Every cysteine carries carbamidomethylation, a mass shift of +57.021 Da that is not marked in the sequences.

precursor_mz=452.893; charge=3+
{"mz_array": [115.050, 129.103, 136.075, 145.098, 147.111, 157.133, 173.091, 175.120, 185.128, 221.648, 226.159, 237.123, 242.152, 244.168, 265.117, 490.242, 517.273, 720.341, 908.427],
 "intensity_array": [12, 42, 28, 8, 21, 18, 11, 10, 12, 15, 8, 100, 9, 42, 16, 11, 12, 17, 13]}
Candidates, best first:
1. TYIATSSEDKNK (good, 90%)
Elemental formula: C57H93N15O23
Calculated monoisotopic mass: 1355.6569 Da
Intensity explained: 73%
Bonds covered: 5 of 11
Protein: Riboflavin biosynthesis protein RibD (ribD, A0A0H2ZLX4)
Protein positions: 240-251
Residues the ladder does not order: T1-Y2, T5-S6, S7-N11
Fragment matches: y1 at 147.111; y6 at 720.341; y8 at 908.427; y9²⁺ at 490.242; b2 at 265.117; y1-H2O at 129.103; a2 at 237.123; int AT-CO at 145.098; int IA-CO at 157.133; int AT at 173.091; int IA at 185.128; Imm-Y at 136.075

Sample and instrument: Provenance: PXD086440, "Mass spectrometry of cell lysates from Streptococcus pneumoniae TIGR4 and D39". The study covers Streptococcus pneumoniae TIGR4 and Streptococcus pneumoniae D39. Cell lysates of Streptococcus pneumoniae strains TIGR4, a TIGR4 prp deletion mutant and D39 were fractionated by size-exclusion chromatography to identify an unknown protease. Protein bands from SDS-PAGE of the collected fractions were excised and identified by LC-MS/MS. Proteins were cut into peptides with trypsin. The mass spectrometer was Q Exactive HF.